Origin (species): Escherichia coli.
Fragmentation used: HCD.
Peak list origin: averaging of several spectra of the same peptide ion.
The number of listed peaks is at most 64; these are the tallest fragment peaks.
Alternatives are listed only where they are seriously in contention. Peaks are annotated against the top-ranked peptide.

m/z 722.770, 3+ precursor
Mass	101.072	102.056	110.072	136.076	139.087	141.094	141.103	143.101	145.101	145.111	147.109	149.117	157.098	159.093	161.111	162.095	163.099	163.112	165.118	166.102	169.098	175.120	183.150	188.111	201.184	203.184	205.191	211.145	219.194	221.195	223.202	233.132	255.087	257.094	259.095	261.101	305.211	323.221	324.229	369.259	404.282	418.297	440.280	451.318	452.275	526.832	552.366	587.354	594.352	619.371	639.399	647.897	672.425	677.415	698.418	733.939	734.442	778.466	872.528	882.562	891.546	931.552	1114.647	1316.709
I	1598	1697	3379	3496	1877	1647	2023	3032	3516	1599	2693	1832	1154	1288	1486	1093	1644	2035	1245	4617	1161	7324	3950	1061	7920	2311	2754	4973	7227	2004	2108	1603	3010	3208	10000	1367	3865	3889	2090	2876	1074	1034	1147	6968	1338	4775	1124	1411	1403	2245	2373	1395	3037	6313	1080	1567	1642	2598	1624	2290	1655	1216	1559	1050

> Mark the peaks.
102.056 (imm(E)), 175.120 (y1), 305.211 (intact tag), 369.259 (b1 2+), 526.832 (b4 2+), 587.354 (y5), 647.897 (b6 2+), 698.418 (b7 2+), 733.939 (b8 2+), 734.442 (b8 2+ isotope), 872.528 (y8), 1114.647 (y10), 1316.709 (y12)

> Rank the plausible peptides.
(itraq8)-K(itraq8)LSDLETAIVVVDR (confidence 99%)

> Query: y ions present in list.
y1, y5, y8, y10 and y12.